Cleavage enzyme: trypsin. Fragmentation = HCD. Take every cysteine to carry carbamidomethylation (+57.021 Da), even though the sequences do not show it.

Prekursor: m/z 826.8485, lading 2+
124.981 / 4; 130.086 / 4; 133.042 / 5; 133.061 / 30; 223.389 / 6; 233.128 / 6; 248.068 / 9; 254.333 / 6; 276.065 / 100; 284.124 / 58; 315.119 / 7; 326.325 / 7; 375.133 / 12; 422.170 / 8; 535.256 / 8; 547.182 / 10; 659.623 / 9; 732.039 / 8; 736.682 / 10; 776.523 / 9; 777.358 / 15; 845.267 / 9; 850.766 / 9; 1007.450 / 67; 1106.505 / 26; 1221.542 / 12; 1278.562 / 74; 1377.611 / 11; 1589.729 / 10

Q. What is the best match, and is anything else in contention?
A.
* DCVGDVTENQICN[Deamidated]K: 99%

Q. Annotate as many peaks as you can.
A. y3 (422.170); y4 (535.256); y6 (777.358); y8 (1007.450); y9 (1106.505); y10 (1221.542); y11 (1278.562); b2 (276.065); b3 (375.133); b5 (547.182); y1-17 (130.086); a2 (248.068); imm. C(cam) (133.042)

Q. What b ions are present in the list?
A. b2, b3 and b5.